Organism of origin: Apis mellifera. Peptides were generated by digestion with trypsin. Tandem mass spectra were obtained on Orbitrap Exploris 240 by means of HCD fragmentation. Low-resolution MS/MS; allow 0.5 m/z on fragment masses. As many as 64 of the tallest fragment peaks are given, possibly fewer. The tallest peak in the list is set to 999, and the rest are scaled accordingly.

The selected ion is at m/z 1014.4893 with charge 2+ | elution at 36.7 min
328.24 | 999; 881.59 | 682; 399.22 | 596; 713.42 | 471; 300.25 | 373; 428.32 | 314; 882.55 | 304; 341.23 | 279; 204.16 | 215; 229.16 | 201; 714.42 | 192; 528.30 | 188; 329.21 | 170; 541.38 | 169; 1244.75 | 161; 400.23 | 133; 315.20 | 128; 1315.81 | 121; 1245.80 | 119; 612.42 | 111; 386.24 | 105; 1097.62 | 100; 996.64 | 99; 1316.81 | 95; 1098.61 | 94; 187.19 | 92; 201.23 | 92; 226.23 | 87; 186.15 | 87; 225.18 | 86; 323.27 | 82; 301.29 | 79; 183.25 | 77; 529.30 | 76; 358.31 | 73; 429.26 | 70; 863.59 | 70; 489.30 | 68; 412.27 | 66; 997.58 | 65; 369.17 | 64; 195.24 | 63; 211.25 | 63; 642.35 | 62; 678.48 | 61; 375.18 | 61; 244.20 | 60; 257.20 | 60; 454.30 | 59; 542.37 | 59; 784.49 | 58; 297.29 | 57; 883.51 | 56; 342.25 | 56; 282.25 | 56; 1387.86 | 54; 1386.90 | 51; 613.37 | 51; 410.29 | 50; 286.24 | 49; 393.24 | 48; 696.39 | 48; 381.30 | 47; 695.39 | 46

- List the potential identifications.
  (ac)-ADVAENAAFTDPATAISHGK (0.99)

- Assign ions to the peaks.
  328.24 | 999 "b3+"; 881.59 | 682 "y9+"; 399.22 | 596 "b4+"; 713.42 | 471 "b7+ or y7+"; 300.25 | 373 "a3+"; 428.32 | 314 "y4+"; 882.55 | 304 "y9+ M+1"; 341.23 | 279 "y3+"; 204.16 | 215 "y2+"; 229.16 | 201 "b2+"; 714.42 | 192 "unassigned"; 528.30 | 188 "b5+"; 329.21 | 170 "unassigned"; 541.38 | 169 "y5+"; 1244.75 | 161 "y12+"; 400.23 | 133 "b4+ M+1"; 315.20 | 128 "unassigned"; 1315.81 | 121 "y13+"; 1245.80 | 119 "y12+ M+1"; 612.42 | 111 "y6+"; 386.24 | 105 "unassigned"; 1097.62 | 100 "y11+"; 996.64 | 99 "y10+"; 1316.81 | 95 "y13+ M+1"; 1098.61 | 94 "unassigned"; 187.19 | 92 "y2-NH3+"; 201.23 | 92 "a2+"; 226.23 | 87 "unassigned"; 186.15 | 87 "y2-H2O+"; 225.18 | 86 "unassigned"; 323.27 | 82 "y3-H2O+"; 301.29 | 79 "unassigned"; 183.25 | 77 "unassigned"; 529.30 | 76 "b5+ M+1"; 358.31 | 73 "unassigned"; 429.26 | 70 "y4+ M+1"; 863.59 | 70 "y9-H2O+"; 489.30 | 68 "unassigned"; 412.27 | 66 "unassigned"; 997.58 | 65 "y10+ M+1"; 369.17 | 64 "unassigned"; 195.24 | 63 "unassigned"; 211.25 | 63 "b2-H2O+"; 642.35 | 62 "b6+"; 678.48 | 61 "unassigned"; 375.18 | 61 "unassigned"; 244.20 | 60 "unassigned"; 257.20 | 60 "unassigned"; 454.30 | 59 "unassigned"; 542.37 | 59 "y5+ M+1"; 784.49 | 58 "unassigned"; 297.29 | 57 "unassigned"; 883.51 | 56 "unassigned"; 342.25 | 56 "unassigned"; 282.25 | 56 "unassigned"; 1387.86 | 54 "y14+ M+1"; 1386.90 | 51 "y14+"; 613.37 | 51 "y6+ M+1"; 410.29 | 50 "y4-H2O+"; 286.24 | 49 "unassigned"; 393.24 | 48 "unassigned"; 696.39 | 48 "b7-NH3+"; 381.30 | 47 "b4-H2O+"; 695.39 | 46 "b7-H2O+"

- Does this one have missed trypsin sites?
  None.

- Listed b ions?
  b2, b3, b4, b5 and b6.